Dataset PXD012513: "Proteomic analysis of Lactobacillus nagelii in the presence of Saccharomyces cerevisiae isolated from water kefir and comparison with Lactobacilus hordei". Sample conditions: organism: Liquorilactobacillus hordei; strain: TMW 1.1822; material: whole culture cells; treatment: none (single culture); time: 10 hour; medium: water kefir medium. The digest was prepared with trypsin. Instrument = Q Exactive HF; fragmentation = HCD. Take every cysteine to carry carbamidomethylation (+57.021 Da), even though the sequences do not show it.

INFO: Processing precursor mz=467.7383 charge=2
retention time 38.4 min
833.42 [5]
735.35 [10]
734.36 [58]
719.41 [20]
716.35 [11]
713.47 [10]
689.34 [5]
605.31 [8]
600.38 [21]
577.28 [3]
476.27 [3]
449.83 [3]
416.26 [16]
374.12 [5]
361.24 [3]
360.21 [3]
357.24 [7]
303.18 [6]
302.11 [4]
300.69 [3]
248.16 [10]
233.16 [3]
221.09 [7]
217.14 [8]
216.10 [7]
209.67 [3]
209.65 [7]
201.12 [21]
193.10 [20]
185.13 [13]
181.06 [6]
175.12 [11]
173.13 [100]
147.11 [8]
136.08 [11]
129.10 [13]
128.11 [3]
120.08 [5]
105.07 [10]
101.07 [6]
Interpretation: TVEEDLTK (99%)
Modifications: none
Chemical formula: C39H67N9O17
Precursor error: -3.7 ppm
Share of listed intensity explained: 52%
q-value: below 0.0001
From protein: ATP-dependent zinc metalloprotease FtsH (ftsH, A0A3S6QMJ7)
Taxon: Liquorilactobacillus hordei
Precursor neutral mass: 933.462 Da
Order taken from the database: none
Assignments:
833.42 [5] y7
735.35 [10] ?
734.36 [58] y6
719.41 [20] ?
716.35 [11] y6-H2O
713.47 [10] ?
689.34 [5] ?
605.31 [8] y5
600.38 [21] ?
577.28 [3] ?
476.27 [3] y4
449.83 [3] ?
416.26 [16] ?
374.12 [5] internal-EED
361.24 [3] y3
360.21 [3] ?
357.24 [7] ?
303.18 [6] ?
302.11 [4] ?
300.69 [3] ?
248.16 [10] y2
233.16 [3] ?
221.09 [7] ?
217.14 [8] ?
216.10 [7] ?
209.67 [3] ?
209.65 [7] ?
201.12 [21] b2
193.10 [20] ?
185.13 [13] ?
181.06 [6] ?
175.12 [11] ?
173.13 [100] a2
147.11 [8] y1
136.08 [11] ?
129.10 [13] y1-H2O
128.11 [3] ?
120.08 [5] ?
105.07 [10] ?
101.07 [6] ?